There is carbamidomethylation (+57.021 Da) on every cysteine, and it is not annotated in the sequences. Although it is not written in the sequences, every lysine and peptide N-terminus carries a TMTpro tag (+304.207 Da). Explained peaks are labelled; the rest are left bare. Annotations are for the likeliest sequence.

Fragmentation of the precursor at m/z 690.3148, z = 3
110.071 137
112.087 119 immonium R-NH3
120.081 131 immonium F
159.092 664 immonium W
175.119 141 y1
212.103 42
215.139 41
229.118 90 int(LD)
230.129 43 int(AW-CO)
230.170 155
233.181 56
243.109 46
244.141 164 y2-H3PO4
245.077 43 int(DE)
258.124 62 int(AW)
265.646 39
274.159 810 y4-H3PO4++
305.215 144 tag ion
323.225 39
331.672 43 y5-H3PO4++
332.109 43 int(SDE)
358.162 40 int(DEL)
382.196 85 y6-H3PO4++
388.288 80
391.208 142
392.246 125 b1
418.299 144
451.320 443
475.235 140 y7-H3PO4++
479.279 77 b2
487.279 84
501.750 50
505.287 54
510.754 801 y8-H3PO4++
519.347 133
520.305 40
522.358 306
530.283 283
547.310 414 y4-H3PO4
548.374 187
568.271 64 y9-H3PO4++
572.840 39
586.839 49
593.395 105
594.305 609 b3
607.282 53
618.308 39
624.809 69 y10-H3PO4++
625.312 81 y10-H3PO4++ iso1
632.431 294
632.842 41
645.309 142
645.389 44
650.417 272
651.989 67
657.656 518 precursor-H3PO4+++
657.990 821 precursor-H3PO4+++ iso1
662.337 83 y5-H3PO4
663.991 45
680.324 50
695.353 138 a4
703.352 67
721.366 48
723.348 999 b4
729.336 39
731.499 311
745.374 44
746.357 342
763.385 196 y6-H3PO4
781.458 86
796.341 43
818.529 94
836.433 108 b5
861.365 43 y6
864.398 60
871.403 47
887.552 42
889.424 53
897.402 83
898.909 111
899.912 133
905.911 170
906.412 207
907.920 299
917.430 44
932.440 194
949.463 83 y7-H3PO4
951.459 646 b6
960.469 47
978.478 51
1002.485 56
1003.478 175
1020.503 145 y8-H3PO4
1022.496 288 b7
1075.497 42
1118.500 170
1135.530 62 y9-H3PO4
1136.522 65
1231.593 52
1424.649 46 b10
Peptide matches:
1) SSDELDAWTDFRS(ph)R - firm
PTMs: phosphorylation on S13
Error: +0.1 ppm
Backbone bonds with an ion: 10 of 13
Protein's organism: Homo sapiens
Stretches of unproven order: T9-D10, F11-S13

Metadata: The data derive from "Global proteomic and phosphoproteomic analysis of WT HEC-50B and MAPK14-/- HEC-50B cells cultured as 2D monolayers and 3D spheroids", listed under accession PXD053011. Species sampled: Homo sapiens. CSK lysis, reduction/alkylation, LysC/trypsin digestion, TMTpro 16plex labelling, pooling, high pH reversed-phase fractionation, Fe-NTA phosphopeptide enrichment; nanoLC on Aurora C18, 100 min gradient, Orbitrap Exploris 480 turboTMTpro, HCD. Proteins were proteolysed with trypsin. Spectra from Orbitrap Exploris 480, fragmentation method HCD.